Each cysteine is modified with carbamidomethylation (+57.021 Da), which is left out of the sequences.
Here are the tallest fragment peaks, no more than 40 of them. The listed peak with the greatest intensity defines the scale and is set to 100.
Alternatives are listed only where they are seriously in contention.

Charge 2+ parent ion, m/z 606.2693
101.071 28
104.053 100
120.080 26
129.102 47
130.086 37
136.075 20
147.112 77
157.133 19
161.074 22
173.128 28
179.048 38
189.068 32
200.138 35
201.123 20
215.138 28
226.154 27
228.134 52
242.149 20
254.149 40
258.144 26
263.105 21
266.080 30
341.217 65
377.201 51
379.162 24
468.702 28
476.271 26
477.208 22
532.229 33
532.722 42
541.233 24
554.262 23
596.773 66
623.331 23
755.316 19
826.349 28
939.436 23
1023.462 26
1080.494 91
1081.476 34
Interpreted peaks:
147.112: y1
377.201: y3
476.271: y4
623.331: y5
1023.462: y9
1080.494: y10
189.068: b2
129.102: y1-H2O
130.086: y1-NH3
258.144: y2-H2O
532.229: y10-NH3^2+
161.074: a2
173.128: int VT-CO
201.123: int VT
104.053: imm(M)
120.080: imm(F)
Rank 1: MGN[+0.9840]GNNFVTEK (prob. 80%); else MGNGNN[+0.9840]FVTEK (prob. 10%); else MGNGN[+0.9840]NFVTEK (prob. 5%)
The fragments leave the site open.
Source protein: Protein AMBP (AMBP, P02760); Location: 265-275

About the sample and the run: Source organism: Homo sapiens. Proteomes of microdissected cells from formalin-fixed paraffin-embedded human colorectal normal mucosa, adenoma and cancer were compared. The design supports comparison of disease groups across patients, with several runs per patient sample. Sample conditions: material: colorectal tissue, microdissected cells (FFPE); clinical group: normal mucosa. The data were collected using HCD fragmentation.